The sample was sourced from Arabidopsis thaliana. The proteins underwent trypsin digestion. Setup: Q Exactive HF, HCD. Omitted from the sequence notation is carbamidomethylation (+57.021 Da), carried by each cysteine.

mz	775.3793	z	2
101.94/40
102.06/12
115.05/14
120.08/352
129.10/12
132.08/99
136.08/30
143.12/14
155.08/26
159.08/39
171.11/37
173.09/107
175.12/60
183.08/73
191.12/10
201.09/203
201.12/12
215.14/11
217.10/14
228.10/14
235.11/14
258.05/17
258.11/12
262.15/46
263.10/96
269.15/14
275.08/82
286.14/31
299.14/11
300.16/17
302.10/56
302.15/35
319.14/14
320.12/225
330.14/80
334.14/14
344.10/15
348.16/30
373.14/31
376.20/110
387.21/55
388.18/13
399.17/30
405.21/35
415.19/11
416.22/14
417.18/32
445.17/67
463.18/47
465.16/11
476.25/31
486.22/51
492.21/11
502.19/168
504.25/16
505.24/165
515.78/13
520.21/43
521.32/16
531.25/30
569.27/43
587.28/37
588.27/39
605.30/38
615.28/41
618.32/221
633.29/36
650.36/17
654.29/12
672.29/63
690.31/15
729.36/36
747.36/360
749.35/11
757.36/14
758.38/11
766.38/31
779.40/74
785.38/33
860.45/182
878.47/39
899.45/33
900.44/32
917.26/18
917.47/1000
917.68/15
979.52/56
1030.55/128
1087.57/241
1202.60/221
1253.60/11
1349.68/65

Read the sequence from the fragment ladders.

The neutral mass of the precursor (m/z 775.3793, 2+) is 1548.744 Da.

y series read C-terminus first; origin at water plus a proton (19.018):
y1 175.12: +156.10 = R
y2 262.15: +87.03 = S
y3 376.20: +114.05 = N
y4 505.24: +129.04 = E
y5 618.32: +113.08 = L/I
y6 747.36: +129.04 = E
y7 860.45: +113.09 = L/I
y8 917.47: +57.02 = G
y9 1030.55: +113.08 = L/I
y10 1087.57: +57.02 = G
y11 1202.60: +115.03 = D
y12 1349.68: +147.08 = F
From the final y ion to the whole peptide (MH+): 200.07 = a gap that could be A + E

b series, N-terminal residue first, counted from a proton (1.007):
b2 201.09: +200.08 = a gap that could be A + E
b3 348.16: +147.07 = F
b4 463.18: +115.02 = D
b5 520.21: +57.03 = G
b6 633.29: +113.08 = L/I
b7 690.31: +57.02 = G

So far the sequence reads [200.08]FDGLGLELENSR, with masses in place of the unread parts. I and L are not distinguished.

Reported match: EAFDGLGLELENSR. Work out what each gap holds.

Gap 200.08 -> EA (200.080)
Peptide mass: 1548.742 Da (calculated).

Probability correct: 99%
Explained peaks:
917.47,y8+
747.36,y6+
120.08,imm F
1087.57,y10+
320.12,internal-FDG
618.32,y5+
1202.60,y11+
201.09,b2+
860.45,y7+
502.19,b5-H2O+
505.24,y4+
1030.55,y9+
376.20,y3+
173.09,a2+
263.10,internal-FD
330.14,b3-H2O+
183.08,b2-H2O+
445.17,b4-H2O+
1349.68,y12+
672.29,b7-H2O+
175.12,y1+
486.22,internal-ELEN
463.18,b4+
262.15,y2+
520.21,b5+
615.28,b6-H2O+
605.30,a6+
171.11,internal-GL
633.29,b6+
729.36,y6-H2O+
899.45,y8-H2O+
785.38,b8-H2O+
900.44,y8-NH3+
286.14,internal-DGL
766.38,parent-H2O++
348.16,b3+
300.16,internal-GLE
690.31,b7+
235.11,internal-FD-CO
334.14,internal-AFD
143.12,internal-GL-CO
515.78,y9++
102.06,a1+
492.21,a5+